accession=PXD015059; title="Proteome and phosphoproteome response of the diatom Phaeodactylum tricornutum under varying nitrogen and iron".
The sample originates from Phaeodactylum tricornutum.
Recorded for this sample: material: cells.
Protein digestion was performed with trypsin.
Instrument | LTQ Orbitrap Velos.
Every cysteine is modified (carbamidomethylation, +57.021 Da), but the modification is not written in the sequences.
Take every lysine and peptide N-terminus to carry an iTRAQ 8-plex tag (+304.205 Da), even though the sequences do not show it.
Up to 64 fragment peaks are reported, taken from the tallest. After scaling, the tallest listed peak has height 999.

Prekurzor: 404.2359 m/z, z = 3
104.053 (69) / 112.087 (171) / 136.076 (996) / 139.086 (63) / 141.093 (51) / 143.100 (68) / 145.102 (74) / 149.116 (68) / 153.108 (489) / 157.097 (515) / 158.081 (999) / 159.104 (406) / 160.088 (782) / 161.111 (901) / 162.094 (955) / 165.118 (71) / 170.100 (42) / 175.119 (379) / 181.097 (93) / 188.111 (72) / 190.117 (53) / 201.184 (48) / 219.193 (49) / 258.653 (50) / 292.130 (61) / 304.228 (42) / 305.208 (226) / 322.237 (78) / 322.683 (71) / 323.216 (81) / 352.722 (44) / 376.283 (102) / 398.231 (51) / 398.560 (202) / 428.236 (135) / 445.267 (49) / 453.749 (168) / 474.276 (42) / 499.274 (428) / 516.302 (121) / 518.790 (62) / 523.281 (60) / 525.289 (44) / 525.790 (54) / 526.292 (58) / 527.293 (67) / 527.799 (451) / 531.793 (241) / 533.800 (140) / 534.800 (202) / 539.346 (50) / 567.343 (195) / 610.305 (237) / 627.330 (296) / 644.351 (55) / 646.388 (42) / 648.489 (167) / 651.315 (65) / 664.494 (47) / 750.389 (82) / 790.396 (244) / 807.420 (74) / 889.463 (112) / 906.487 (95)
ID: VYQANRR
Probability: 0.99
Mods: only the fixed ones
Molecular formula: C45[13C]7H87N18[15N]O14
Mass error: -2.2 ppm
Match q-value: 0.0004
Protein match: Ribosomal eL28/Mak16 domain-containing protein (PTTT1_LOCUS44588, A0A8J9SD54)
Position in protein: 127-133
Organism: Phaeodactylum tricornutum
Fragment assignments:
104.053 (69) ? / 112.087 (171) immonium R-NH3 / 136.076 (996) immonium Y / 139.086 (63) ? / 141.093 (51) ? / 143.100 (68) ? / 145.102 (74) ? / 149.116 (68) ? / 153.108 (489) ? / 157.097 (515) ? / 158.081 (999) ? / 159.104 (406) ? / 160.088 (782) ? / 161.111 (901) ? / 162.094 (955) ? / 165.118 (71) ? / 170.100 (42) ? / 175.119 (379) y1+ / 181.097 (93) ? / 188.111 (72) ? / 190.117 (53) ? / 201.184 (48) ? / 219.193 (49) ? / 258.653 (50) y4++ / 292.130 (61) ? / 304.228 (42) ? / 305.208 (226) ? / 322.237 (78) ? / 322.683 (71) y5++ / 323.216 (81) ? / 352.722 (44) ? / 376.283 (102) a1+ / 398.231 (51) p-H2O+++ / 398.560 (202) p-NH3+++ / 428.236 (135) y3-NH3+ / 445.267 (49) y3+ / 453.749 (168) ? / 474.276 (42) ? / 499.274 (428) y4-NH3+ / 516.302 (121) y4+ / 518.790 (62) b6++ / 523.281 (60) ? / 525.289 (44) ? / 525.790 (54) ? / 526.292 (58) ? / 527.293 (67) ? / 527.799 (451) ? / 531.793 (241) ? / 533.800 (140) ? / 534.800 (202) ? / 539.346 (50) a2+ / 567.343 (195) b2+ / 610.305 (237) ? / 627.330 (296) y5-NH3+ / 644.351 (55) y5+ / 646.388 (42) ? / 648.489 (167) ? / 651.315 (65) ? / 664.494 (47) ? / 750.389 (82) ? / 790.396 (244) y6-NH3+ / 807.420 (74) y6+ / 889.463 (112) ? / 906.487 (95) ?